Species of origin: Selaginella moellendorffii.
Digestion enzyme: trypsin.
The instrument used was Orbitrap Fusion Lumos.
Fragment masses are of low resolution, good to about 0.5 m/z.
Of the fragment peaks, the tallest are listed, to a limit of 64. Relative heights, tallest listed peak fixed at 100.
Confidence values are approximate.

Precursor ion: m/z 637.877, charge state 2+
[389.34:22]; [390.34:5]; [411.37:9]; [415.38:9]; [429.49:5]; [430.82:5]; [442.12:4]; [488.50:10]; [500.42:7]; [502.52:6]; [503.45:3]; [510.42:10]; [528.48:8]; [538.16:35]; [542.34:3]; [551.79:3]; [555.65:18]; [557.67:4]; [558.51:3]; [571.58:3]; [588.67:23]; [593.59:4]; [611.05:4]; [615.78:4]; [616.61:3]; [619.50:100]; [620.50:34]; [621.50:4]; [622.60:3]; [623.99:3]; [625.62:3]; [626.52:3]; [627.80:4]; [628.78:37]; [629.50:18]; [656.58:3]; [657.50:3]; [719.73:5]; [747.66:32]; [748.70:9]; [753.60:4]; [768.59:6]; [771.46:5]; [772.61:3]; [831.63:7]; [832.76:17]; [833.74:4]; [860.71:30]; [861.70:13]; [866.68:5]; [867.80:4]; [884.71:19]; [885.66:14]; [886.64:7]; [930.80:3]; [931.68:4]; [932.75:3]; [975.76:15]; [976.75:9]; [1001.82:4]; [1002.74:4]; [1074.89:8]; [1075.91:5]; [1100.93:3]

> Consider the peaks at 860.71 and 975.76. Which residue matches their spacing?
Difference 115.05, in line with aspartate (D) (residue mass 115.03).

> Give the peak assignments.
- 619.50: y5
- 747.66: y6 +K
- 860.71: y7 +L
- 975.76: y8 +D
- 488.50: y8++
- 1074.89: y9 +V
- 538.16: y9++
- 588.67: y10++ +T
- 415.38: b4
- 528.48: b5 +L
- 656.58: b6 +K
- 753.60: b7 +P
- 1100.93: b10 +FSI
- 510.42: b5-H2O
- 500.42: a5
- 628.78: p-H2O++
- 620.50: y5 iso1
- 748.70: y6 iso1
- 861.70: y7 iso1
- 976.75: y8 iso1
- 1075.91: y9 iso1

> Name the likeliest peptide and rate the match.
1. VTVDLKPFSIR	high, 99%

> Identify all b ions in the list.
b4, b5, b6, b7 and b10.

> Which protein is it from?
Laminin G domain-containing protein (SELMODRAFT_445106, D8SFM0), residues 142 to 152 (other genes whose proteins hold it: 4).